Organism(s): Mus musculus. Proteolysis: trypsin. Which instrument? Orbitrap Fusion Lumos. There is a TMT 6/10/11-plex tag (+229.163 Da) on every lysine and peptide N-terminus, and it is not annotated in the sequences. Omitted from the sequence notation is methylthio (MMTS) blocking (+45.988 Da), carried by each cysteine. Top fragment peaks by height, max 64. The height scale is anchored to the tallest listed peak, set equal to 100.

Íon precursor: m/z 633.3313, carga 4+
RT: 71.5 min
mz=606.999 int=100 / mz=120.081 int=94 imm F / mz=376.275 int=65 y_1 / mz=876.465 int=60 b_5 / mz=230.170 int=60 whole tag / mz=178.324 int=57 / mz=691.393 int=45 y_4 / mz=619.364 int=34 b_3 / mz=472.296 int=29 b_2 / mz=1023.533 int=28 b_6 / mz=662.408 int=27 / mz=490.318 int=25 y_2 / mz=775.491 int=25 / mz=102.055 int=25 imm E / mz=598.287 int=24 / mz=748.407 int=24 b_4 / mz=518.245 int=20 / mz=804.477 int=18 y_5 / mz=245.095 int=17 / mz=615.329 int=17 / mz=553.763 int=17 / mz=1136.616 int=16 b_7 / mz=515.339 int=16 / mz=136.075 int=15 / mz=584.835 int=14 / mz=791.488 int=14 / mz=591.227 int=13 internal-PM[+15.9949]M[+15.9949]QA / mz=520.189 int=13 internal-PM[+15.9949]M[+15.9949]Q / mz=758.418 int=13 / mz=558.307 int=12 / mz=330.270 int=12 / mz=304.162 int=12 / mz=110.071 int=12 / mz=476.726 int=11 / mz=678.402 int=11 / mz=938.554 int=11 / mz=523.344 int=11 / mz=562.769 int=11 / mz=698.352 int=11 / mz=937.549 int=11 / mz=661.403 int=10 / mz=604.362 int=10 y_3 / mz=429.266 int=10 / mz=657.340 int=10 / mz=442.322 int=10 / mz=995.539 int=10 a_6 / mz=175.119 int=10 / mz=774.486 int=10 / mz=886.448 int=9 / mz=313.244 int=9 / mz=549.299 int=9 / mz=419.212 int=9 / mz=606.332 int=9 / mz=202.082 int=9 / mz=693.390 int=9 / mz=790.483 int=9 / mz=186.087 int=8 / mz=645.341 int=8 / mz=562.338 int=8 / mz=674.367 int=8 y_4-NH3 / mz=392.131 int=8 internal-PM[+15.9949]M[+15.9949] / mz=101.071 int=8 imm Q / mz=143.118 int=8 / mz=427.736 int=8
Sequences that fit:
1) IEFEQFLPM[+15.9949]M[+15.9949]QAISNNK, high, 99%
Formula: C107[13C]8H182N24[15N]2O33S2
Mass error: -2.1 ppm
Explained intensity: 47%
Cleavages seen: 11 of 16
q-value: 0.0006
From protein: Myosin light chain 1/3, skeletal muscle isoform (Myl1, P05977)
Location: 102-118
Observed mass: 2529.296 Da